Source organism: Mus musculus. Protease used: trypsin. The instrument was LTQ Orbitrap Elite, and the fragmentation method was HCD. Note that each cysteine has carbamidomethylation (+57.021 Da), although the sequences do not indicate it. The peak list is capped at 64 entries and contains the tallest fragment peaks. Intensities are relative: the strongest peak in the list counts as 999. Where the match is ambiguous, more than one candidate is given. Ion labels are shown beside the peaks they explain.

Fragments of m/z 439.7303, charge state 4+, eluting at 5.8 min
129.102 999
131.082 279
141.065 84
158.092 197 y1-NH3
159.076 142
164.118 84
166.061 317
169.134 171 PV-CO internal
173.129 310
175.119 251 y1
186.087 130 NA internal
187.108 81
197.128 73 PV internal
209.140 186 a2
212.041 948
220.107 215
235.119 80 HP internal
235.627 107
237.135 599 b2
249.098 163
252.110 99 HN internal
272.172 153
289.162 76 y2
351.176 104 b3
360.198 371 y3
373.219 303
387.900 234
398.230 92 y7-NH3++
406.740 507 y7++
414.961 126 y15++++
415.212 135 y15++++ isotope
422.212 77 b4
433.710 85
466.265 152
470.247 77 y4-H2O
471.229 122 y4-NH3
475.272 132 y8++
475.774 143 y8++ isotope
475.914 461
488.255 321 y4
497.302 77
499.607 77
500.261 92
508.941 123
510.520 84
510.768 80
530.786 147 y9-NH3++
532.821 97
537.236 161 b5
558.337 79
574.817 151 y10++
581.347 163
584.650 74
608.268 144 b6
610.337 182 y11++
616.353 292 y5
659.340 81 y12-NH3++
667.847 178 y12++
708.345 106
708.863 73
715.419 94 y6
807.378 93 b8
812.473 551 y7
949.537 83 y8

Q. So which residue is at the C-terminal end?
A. That is arginine (R).

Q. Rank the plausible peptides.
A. {"VHNADAAQHPVKQANR": "99%"}